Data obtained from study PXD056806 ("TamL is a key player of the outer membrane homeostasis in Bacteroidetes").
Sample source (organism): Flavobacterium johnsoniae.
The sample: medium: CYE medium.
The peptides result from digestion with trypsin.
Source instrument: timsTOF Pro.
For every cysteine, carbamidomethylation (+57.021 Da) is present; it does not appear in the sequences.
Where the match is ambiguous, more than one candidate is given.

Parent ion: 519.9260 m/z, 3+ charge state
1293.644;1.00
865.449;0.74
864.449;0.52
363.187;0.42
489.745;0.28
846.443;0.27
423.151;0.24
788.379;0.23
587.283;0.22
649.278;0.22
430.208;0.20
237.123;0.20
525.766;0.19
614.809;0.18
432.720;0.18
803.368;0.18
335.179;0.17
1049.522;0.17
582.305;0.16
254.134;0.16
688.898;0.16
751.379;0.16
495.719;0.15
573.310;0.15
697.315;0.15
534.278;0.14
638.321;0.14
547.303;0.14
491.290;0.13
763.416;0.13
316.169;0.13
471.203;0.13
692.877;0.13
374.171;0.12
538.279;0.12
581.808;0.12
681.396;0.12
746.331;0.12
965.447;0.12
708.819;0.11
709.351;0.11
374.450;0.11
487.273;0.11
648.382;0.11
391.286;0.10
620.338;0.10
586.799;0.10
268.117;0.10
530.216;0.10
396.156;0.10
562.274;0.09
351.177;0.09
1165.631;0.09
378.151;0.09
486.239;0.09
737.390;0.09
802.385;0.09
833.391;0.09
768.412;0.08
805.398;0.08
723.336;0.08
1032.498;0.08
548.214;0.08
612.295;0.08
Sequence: TYMLANPFEKDTK
Match probability: 0.99
Next best: nothing close
Monoisotopic mass: 1556.7545 Da; Precursor mass error: +1.1 ppm; Explained intensity: 43%; Bonds covered: 8 of 12; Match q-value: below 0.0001; Neutral mass: 1556.756 Da
Ion assignments:
a2	237.123
internal MLA	316.169
y3	363.187
internal PFE	374.171
b3-H2O	378.151
b3	396.156
internal MLAN	430.208
y7 2+	432.720
y12 3+	486.239
y8 2+	489.745
y4	491.290
b5-H2O	562.274
y10 2+	581.808
y10 2+ M+1	582.305
y11-H2O 2+	638.321
b12-H2O 2+	697.315
y7-H2O	846.443
y7	864.449
y9-NH3	1032.498
y9	1049.522
y11	1293.644